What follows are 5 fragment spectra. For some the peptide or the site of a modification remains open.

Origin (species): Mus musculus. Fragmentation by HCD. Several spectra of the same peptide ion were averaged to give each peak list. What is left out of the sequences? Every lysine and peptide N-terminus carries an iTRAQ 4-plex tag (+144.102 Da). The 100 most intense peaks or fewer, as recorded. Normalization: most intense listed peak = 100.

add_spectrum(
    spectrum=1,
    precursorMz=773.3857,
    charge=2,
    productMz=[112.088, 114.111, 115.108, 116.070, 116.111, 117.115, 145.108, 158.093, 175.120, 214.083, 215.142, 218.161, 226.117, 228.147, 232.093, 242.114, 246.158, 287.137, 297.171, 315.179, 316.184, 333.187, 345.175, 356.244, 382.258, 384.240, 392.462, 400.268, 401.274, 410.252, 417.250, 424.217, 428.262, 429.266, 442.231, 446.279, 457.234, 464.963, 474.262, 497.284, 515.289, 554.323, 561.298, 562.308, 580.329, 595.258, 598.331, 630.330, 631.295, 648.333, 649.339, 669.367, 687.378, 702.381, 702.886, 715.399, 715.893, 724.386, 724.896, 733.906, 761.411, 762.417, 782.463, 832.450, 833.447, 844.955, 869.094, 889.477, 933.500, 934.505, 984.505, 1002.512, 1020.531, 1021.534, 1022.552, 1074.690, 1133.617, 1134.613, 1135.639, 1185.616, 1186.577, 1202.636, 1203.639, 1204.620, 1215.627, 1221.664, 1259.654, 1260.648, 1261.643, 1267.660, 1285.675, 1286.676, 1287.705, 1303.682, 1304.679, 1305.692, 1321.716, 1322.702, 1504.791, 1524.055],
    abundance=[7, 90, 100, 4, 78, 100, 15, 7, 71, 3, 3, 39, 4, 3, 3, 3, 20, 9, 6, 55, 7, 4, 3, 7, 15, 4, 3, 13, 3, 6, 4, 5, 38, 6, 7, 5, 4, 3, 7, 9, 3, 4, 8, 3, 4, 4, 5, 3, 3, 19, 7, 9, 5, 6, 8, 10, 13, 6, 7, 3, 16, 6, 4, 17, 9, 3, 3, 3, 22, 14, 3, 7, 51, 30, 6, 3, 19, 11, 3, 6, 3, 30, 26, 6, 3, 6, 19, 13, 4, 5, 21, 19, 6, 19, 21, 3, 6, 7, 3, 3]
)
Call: TS[+79.9663]LSTALSSGLER 90%; TSLS[+79.9663]TALSSGLER 5%
The peaks do not settle the modification site.
Modified residues: phosphorylation on S2 | Intensity explained: 73% | Species: Mus musculus
Peak identities under the best match:
* 112.09 = imm. R-NH3
* 114.11 = tag reporter
* 115.11 = tag reporter
* 116.11 = tag reporter
* 117.12 = tag reporter
* 145.11 = tag ion
* 158.09 = y1-NH3+
* 175.12 = y1+
* 214.08 = SSG-H2O internal
* 218.16 = a1+
* 232.09 = SSG internal
* 246.16 = b1+
* 287.14 = y2-NH3+
* 315.18 = b2-H3PO4+
* 316.18 = b2-H3PO4+ isotope
* 345.18 = LSSG internal
* 417.25 = y3+
* 428.26 = b3-H3PO4+
* 429.27 = b3-H3PO4+ isotope
* 457.23 = y4-NH3+
* 474.26 = y4+
* 515.29 = b4-H3PO4+
* 561.30 = y5+
* 562.31 = y5+ isotope
* 595.26 = b4-H2O+
* 630.33 = y6-H2O+
* 631.30 = y6-NH3+
* 648.33 = y6+
* 649.34 = y6+ isotope
* 687.38 = b6-H3PO4+
* 724.39 = prec-H3PO4++
* 724.90 = prec-H3PO4++ isotope
* 761.41 = y7+
* 762.42 = y7+ isotope
* 832.45 = y8+
* 833.45 = y8+ isotope
* 933.50 = y9+
* 934.51 = y9+ isotope
* 1002.51 = y10-H2O+
* 1020.53 = y10+
* 1021.53 = y10+ isotope
* 1022.55 = y10+ 2nd isotope
* 1133.62 = y11+
* 1134.61 = y11+ isotope
* 1202.64 = y12-H3PO4+
* 1203.64 = y12-H3PO4+ isotope

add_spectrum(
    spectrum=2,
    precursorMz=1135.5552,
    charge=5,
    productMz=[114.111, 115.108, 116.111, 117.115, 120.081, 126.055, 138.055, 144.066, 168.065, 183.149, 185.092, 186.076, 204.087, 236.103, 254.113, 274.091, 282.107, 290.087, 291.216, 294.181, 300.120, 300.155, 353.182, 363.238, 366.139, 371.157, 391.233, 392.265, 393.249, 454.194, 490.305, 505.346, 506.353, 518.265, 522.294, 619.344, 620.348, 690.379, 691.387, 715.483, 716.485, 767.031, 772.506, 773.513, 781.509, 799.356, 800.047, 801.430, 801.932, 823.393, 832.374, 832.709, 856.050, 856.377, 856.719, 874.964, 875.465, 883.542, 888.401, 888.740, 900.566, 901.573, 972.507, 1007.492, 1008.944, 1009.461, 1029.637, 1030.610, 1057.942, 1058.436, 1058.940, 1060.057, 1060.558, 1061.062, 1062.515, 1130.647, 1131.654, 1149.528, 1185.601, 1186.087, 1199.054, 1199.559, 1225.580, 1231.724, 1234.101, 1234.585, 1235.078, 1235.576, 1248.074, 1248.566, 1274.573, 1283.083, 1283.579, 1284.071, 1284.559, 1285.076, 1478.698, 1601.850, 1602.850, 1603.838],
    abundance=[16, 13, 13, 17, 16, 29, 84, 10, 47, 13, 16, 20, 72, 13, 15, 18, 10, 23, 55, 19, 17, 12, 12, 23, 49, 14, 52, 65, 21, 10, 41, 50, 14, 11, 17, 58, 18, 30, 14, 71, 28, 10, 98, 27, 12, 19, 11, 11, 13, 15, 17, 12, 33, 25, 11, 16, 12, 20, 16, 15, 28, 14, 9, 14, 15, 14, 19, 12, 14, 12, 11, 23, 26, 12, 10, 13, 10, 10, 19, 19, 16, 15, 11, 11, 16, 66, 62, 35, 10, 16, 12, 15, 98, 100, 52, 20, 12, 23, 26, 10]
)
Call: DSSKGEDS[+79.9663]AEES[+79.9663]DGKPAIVAPPPVVEAVSNPSSVFPSDATTEQGPILTK 55%; DS[+79.9663]SKGEDS[+79.9663]AEESDGKPAIVAPPPVVEAVSNPSSVFPSDATTEQGPILTK 10%; DSS[+79.9663]KGEDS[+79.9663]AEESDGKPAIVAPPPVVEAVSNPSSVFPSDATTEQGPILTK 10%; DS[+79.9663]S[+79.9663]KGEDSAEESDGKPAIVAPPPVVEAVSNPSSVFPSDATTEQGPILTK 5%
The peaks do not settle the modification site.
Peak identities under the best match:
* 114.11 = tag reporter
* 115.11 = tag reporter
* 116.11 = tag reporter
* 117.12 = tag reporter
* 120.08 = imm. F
* 185.09 = PS internal
* 282.11 = PSD-H2O internal
* 291.22 = y1+
* 294.18 = PPV internal
* 300.12 = PSD internal
* 300.16 = VEA internal
* 371.16 = PSDA internal
* 391.23 = PPPV internal
* 392.27 = y2+
* 393.25 = PPVV internal
* 490.31 = PPPVV internal
* 505.35 = y3+
* 506.35 = y3+ isotope
* 518.27 = PSSVF internal
* 522.29 = PPVVE internal
* 619.34 = PPPVVE internal
* 620.35 = PPPVVE internal isotope
* 715.48 = y5+
* 716.49 = y5+ isotope
* 772.51 = y6+
* 773.51 = y6+ isotope
* 799.36 = b18+++
* 801.43 = y14++
* 801.93 = y14++ isotope
* 832.37 = b19+++
* 832.71 = b19+++ isotope
* 856.05 = b20+++
* 856.38 = b20+++ isotope
* 856.72 = b20+++ 2nd isotope
* 874.96 = y15++
* 875.47 = y15++ isotope
* 883.54 = y7-NH3+
* 888.40 = b21+++
* 888.74 = b21+++ isotope
* 900.57 = y7+
* 901.57 = y7+ isotope
* 1007.49 = b7+
* 1008.94 = b15-H3PO4++
* 1009.46 = b15-H3PO4++ isotope
* 1057.94 = b15++
* 1058.44 = b15++ isotope
* 1058.94 = b15++ 2nd isotope
* 1060.06 = y19++
* 1060.56 = y19++ isotope
* 1061.06 = y19++ 2nd isotope
* 1130.65 = y9+
* 1131.65 = y9+ isotope
* 1149.53 = b18-H3PO4++
* 1199.05 = b19-H3PO4++
* 1199.56 = b19-H3PO4++ isotope
* 1231.72 = y10+
* 1234.59 = b20-H3PO4++
* 1235.08 = b20-H3PO4++ isotope
* 1235.58 = b20-H3PO4++ 2nd isotope
* 1248.07 = b19++
* 1248.57 = b19++ isotope
* 1274.57 = b20-H2O++
* 1283.08 = b21-H3PO4++
* 1283.58 = b20++
* 1284.07 = b20++ isotope
* 1284.56 = b20++ 2nd isotope
* 1285.08 = b20++ 3rd isotope
* 1478.70 = b24++
* 1601.85 = y14+
* 1602.85 = y14+ isotope
* 1603.84 = y14+ 2nd isotope

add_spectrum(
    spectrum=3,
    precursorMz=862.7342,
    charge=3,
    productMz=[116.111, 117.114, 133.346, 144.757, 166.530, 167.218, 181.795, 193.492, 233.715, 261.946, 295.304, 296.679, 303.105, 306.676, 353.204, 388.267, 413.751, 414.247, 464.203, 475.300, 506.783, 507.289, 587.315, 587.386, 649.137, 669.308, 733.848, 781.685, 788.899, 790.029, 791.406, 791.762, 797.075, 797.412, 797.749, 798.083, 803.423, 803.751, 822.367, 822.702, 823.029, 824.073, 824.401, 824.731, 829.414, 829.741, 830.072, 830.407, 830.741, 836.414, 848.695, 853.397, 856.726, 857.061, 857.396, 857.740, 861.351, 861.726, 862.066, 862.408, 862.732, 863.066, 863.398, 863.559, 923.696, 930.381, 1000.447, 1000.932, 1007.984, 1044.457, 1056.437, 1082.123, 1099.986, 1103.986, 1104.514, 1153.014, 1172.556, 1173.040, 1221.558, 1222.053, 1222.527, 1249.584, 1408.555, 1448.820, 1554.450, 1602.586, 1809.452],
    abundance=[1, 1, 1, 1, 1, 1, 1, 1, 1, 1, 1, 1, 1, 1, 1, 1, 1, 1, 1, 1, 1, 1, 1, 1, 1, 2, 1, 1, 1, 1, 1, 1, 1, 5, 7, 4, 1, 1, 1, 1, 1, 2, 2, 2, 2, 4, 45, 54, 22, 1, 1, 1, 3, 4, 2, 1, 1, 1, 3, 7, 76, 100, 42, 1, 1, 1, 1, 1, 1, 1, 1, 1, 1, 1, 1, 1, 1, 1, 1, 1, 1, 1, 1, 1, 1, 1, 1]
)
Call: HAFSPVAS[+79.9663]VESAS[+79.9663]GETLHSPK 30%; HAFSPVAS[+79.9663]VES[+79.9663]ASGETLHSPK 20%; HAFS[+79.9663]PVASVESAS[+79.9663]GETLHSPK 15%; HAFS[+79.9663]PVASVES[+79.9663]ASGETLHSPK 10%
The peaks do not settle the modification site.
Peak identities under the best match:
* 116.11 = tag reporter
* 117.11 = tag reporter
* 306.68 = y4++
* 353.20 = b2+
* 388.27 = y2+
* 413.75 = y6++
* 414.25 = y6++ isotope
* 475.30 = y3+
* 506.78 = y8++
* 507.29 = y8++ isotope
* 587.32 = b4+
* 669.31 = y11++
* 733.85 = y12++
* 830.07 = prec-H3PO4+++
* 830.41 = prec-H3PO4+++ isotope
* 830.74 = prec-H3PO4+++ 2nd isotope
* 853.40 = y15-H3PO4++
* 856.73 = prec-H2O+++
* 857.06 = prec-H2O+++ isotope
* 857.40 = prec-H2O+++ 2nd isotope
* 857.74 = prec-H2O+++ 3rd isotope
* 862.73 = prec+++
* 863.07 = prec+++ isotope
* 863.40 = prec+++ 2nd isotope
* 1000.45 = y17++
* 1000.93 = y17++ isotope
* 1056.44 = b18++
* 1099.99 = b19++
* 1153.01 = y20++
* 1249.58 = b10+

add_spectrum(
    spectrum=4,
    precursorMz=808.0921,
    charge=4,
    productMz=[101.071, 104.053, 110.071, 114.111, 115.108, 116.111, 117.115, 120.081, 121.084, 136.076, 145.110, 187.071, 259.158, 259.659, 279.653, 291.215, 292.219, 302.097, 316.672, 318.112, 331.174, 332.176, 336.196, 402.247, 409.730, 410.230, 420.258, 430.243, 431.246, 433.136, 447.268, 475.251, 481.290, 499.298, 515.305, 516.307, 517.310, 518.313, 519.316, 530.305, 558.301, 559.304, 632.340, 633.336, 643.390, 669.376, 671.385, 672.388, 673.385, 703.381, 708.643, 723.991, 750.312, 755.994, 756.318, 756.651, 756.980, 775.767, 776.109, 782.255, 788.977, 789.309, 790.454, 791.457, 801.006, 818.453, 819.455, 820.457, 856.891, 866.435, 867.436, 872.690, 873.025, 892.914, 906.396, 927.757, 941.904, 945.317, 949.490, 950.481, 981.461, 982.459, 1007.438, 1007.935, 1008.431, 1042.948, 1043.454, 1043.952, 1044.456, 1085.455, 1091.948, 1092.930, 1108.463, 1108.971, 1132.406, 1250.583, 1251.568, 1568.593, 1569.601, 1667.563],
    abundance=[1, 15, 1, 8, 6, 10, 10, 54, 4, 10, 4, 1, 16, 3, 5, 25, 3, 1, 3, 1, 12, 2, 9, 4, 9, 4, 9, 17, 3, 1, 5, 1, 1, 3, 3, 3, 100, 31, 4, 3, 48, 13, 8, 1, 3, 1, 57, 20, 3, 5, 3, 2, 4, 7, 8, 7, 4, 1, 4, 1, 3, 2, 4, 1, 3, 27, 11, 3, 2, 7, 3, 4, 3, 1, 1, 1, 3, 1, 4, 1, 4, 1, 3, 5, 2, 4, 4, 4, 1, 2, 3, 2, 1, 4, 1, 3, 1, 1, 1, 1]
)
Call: ADVQLFMADDAYS[+79.9663]HHS[+79.9663]GVDYADPEK 70%; ADVQLFMADDAY[+79.9663]SHHS[+79.9663]GVDYADPEK 15%; ADVQLFMADDAY[+79.9663]S[+79.9663]HHSGVDYADPEK 15%
The peaks do not settle the modification site.
Species: Mus musculus
Peak identities under the best match:
* 101.07 = imm. Q
* 104.05 = imm. M
* 110.07 = imm. H
* 114.11 = tag reporter
* 115.11 = tag reporter
* 116.11 = tag reporter
* 117.12 = tag reporter
* 120.08 = imm. F
* 121.08 = imm. F isotope
* 136.08 = imm. Y
* 145.11 = tag ion
* 187.07 = AD internal
* 259.16 = y3++
* 259.66 = y3++ isotope
* 291.22 = y1+
* 292.22 = y1+ isotope
* 302.10 = ADD internal
* 316.67 = y4++
* 318.11 = MAD internal
* 331.17 = b2+
* 332.18 = b2+ isotope
* 402.25 = a3+
* 420.26 = y2+
* 430.24 = b3+
* 431.25 = b3+ isotope
* 433.14 = MADD internal
* 499.30 = y3-H2O+
* 517.31 = y3+
* 518.31 = y3+ isotope
* 519.32 = y3+ 2nd isotope
* 530.31 = a4+
* 558.30 = b4+
* 559.30 = b4+ isotope
* 632.34 = y4+
* 633.34 = y4+ isotope
* 643.39 = a5+
* 671.39 = b5+
* 672.39 = b5+ isotope
* 673.39 = b5+ 2nd isotope
* 703.38 = y5+
* 790.45 = a6+
* 791.46 = a6+ isotope
* 818.45 = b6+
* 819.46 = b6+ isotope
* 820.46 = b6+ 2nd isotope
* 866.44 = y6+
* 867.44 = y6+ isotope
* 949.49 = b7+
* 950.48 = b7+ isotope
* 981.46 = y7+
* 982.46 = y7+ isotope
* 1091.95 = y18-H3PO4++
* 1250.58 = b10+
* 1251.57 = b10+ isotope

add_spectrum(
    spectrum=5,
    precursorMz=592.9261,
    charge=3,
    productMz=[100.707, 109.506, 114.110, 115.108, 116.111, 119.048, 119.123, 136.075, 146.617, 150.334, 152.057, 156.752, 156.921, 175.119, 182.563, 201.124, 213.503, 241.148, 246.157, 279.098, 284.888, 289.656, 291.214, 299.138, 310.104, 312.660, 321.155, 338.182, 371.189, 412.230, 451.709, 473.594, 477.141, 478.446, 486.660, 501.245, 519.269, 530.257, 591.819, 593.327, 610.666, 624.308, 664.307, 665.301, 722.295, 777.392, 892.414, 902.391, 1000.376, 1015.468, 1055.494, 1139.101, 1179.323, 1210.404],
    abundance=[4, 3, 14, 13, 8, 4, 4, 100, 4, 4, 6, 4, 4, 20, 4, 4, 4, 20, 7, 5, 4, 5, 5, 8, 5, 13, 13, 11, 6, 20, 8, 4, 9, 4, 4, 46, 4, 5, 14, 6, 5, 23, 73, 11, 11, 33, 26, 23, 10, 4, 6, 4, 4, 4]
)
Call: TPS[+79.9663]PDYDLYYYR 95%
Modified residues: phosphorylation on S3 | Intensity explained: 66% | Species: Mus musculus
Peak identities:
* 114.11 = tag reporter
* 115.11 = tag reporter
* 116.11 = tag reporter
* 136.08 = imm. Y
* 175.12 = y1+
* 246.16 = b1+
* 279.10 = DY internal
* 321.16 = y2-NH3+
* 338.18 = y2+
* 412.23 = b3-H3PO4+
* 477.14 = PS[+79.9663]PD internal
* 501.25 = y3+
* 624.31 = b5-H3PO4+
* 664.31 = y4+
* 665.30 = y4+ isotope
* 777.39 = y5+
* 892.41 = y6+
* 1000.38 = b7+